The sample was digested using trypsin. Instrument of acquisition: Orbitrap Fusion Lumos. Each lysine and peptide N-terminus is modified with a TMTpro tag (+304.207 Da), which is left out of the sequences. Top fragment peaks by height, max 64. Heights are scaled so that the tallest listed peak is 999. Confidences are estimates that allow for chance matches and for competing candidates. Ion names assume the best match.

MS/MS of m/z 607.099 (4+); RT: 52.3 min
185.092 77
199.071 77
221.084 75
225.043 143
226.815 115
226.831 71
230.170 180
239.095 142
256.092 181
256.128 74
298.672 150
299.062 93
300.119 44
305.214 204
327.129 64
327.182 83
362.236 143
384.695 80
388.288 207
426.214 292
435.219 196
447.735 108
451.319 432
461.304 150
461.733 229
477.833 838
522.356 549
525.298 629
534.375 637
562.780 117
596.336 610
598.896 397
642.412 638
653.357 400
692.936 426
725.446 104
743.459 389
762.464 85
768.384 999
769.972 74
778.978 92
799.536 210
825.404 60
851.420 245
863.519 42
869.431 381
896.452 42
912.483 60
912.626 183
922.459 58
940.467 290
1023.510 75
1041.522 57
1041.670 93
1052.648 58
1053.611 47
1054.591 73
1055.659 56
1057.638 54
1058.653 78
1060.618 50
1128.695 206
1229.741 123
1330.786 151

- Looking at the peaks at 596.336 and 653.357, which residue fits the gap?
  The gap is 57.021, which matches glycine (G), residue mass 57.021.

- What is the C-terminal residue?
  K (lysine).

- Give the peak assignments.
  y1 +K 451.319; y2 +A 522.356; y3++ +K 477.833; y4++ +I 534.375; y5++ +E 598.896; y6++ +S 642.412; y7++ +T 692.936; y8++ +T 743.459; y9++ +A 778.978; b1 +G 362.236; b2 +Y 525.298; b3 +A 596.336; b4 +G 653.357; b5 +D 768.384; b6 +T 869.431; b7 +A 940.467; b8 +T 1041.522; y9-H2O++ 769.972; b6-H2O 851.420; b7-H2O 922.459; b8-H2O 1023.510; internal SEIK 762.464; tag ion 305.214

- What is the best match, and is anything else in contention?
  GYAGDTATTSEIKAK [0.99]

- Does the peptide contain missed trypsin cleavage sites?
  1 skipped, after K13.